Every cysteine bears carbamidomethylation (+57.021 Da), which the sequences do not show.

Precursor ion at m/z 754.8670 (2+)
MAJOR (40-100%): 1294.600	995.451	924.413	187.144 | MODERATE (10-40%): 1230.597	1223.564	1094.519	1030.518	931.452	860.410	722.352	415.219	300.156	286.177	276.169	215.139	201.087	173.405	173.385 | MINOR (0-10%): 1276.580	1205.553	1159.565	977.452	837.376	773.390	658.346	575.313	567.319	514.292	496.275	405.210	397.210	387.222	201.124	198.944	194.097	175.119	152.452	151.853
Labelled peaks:
mz,ion
175.119,y1 +R
276.169,y2 +T
405.210,y3 +E
575.313,y5 +GI
722.352,y6 +M(ox)
837.376,y7 +D
924.413,y8 +S
995.451,y9 +A
1094.519,y10 +V
1223.564,y11 +Q(deam)
1294.600,y12 +A
215.139,b2 +TI
286.177,b3 +A
415.219,b4 +Q(deam)
514.292,b5 +V
860.410,y8-CH4SO
931.452,y9-CH4SO
1030.518,y10-CH4SO
1159.565,y11-CH4SO
1205.553,y11-H2O
1230.597,y12-CH4SO
1276.580,y12-H2O
397.210,b4-H2O
496.275,b5-H2O
567.319,b6-H2O
187.144,a2
387.222,a4
201.087,internal AQ(deam)
300.156,internal AQ(deam)V
Hits:
1. TIAQ(deam)VASDM(ox)GIETR: confident, 99%
Mass error: +0.4 ppm
Intensity explained: 91%
Protein: Branched-chain-amino-acid aminotransferase (ilvE2, A0A0D8FYL4)
Residues: 224-237
Neutral mass: 1507.719 Da
Order not shown by the fragments: T1-I2, G10-I11

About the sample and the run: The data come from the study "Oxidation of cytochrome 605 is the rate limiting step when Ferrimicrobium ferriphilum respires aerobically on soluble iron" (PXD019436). This sample is of Ferrimicrobium acidiphilum DSM 19497 origin. Sample conditions: run type: fraction series; strain: DSM 19497; material: cells; fraction: basic reverse phase fraction 04. The sample was digested using trypsin. Mass spectrometer: Orbitrap Fusion. Fragmentation method: HCD.